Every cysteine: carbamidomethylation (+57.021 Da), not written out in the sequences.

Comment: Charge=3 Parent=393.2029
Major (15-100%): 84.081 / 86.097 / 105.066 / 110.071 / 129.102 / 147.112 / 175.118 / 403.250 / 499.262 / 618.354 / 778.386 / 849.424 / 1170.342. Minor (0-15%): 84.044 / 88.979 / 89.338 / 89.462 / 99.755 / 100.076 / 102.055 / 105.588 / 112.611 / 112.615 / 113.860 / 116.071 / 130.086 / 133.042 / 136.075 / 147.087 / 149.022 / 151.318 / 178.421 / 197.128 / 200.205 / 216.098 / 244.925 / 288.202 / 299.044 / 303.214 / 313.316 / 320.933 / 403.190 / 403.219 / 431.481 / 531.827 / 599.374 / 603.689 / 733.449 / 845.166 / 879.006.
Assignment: SQIACDTVKR - 99%
Theoretical neutral mass: 1176.5921 Da
Precursor error: -4.4 ppm
Explained intensity: 38%
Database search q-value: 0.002
Precursor neutral mass: 1176.587 Da
Ion assignments: 175.118 = y(1), 303.214 = y(2), 618.354 = y(5), 778.386 = y(6), 849.424 = y(7), 216.098 = b(2), 84.044 = imm Q-NH3, 84.081 = imm K-NH3, 86.097 = imm L/I, 133.042 = imm C(cam)

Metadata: Organism: Schistosoma mansoni. Sample conditions: material: esophageal fragment of adult worm; time: adult, 45 days after mouse infection. Peptides were generated by digestion with trypsin. Instrument of acquisition: Q Exactive HF.